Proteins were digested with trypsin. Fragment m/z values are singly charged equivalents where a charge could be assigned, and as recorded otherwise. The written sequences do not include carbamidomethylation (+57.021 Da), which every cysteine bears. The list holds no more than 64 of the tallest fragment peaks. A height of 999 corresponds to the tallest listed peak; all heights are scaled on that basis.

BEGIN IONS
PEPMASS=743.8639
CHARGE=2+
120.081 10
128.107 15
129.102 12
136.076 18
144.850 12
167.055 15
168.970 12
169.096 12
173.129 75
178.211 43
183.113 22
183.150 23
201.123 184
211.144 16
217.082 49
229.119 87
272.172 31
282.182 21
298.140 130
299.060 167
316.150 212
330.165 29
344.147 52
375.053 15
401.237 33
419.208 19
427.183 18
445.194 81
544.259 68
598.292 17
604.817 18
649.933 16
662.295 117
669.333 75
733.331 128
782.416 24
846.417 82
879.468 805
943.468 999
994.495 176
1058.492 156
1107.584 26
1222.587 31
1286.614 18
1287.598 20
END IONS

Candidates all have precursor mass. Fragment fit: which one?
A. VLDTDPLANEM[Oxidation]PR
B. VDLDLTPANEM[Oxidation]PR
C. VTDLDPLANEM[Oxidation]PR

Chosen: C (VTDLDPLANEM[Oxidation]PR).

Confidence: firm
Fragment matches:
y2 +PR 272.172
y3 +M[Oxidation] 419.208
y5 +NE 662.295
y6 +A 733.331
y7 +L 846.417
y8 +P 943.468
y9 +D 1058.492
y11 +DL 1286.614
b2 +VT 201.123
b3 +D 316.150
b5 +LD 544.259
y5-64 598.292
y6-64 669.333
y7-64 782.416
y8-64 879.468
y9-64 994.495
y10-64 1107.584
b2-18 183.113
b3-18 298.140
a2 173.129
int. PL-28 183.150
int. PL 211.144
int. TD 217.082
int. DL 229.119
int. PLA 282.182
int. TDL 330.165
int. DLD 344.147
int. TDLD 445.194